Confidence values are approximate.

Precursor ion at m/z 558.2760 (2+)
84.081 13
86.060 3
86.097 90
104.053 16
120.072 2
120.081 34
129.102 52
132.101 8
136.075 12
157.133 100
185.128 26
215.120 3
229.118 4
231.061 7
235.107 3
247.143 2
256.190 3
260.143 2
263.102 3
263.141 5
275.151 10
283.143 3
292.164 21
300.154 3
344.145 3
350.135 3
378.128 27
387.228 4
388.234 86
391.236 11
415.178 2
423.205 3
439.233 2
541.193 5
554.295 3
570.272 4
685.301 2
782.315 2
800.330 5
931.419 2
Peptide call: ALDDFYKML - very strong
Mods: none; Elemental formula: C52H78N10O15S; Bonds covered: 7 of 8; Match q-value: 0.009; Neutral mass: 1114.537 Da; Stretches of unproven order: A1-L2
Assignments:
84.081: immonium K-NH3
86.097: immonium L/I
104.053: immonium M
120.081: immonium F
132.101: y1
136.075: immonium Y
157.133: a2
185.128: b2
229.118: int. LD
231.061: int. DD
235.107: int. DF-CO
260.143: int. KM
263.102: int. DF
263.141: y2
292.164: int. YK
300.154: b3
344.145: int. LDD
378.128: int. DDF
391.236: y3
415.178: b4
423.205: int. YKM
439.233: int. FYK
541.193: int. DDFY
554.295: y4
570.272: int. FYKM
931.419: y7

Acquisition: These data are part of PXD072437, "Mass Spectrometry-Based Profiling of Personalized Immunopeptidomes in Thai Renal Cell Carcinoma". Species sampled: Homo sapiens. Conditions of this sample: material: kidney tumour tissue; clinical group: renal cell carcinoma; extract: HLA class I immunopeptides (W6/32 immunoprecipitation); fraction: 8. Undigested sample; no protease applied. The mass spectrometer was Q Exactive HF.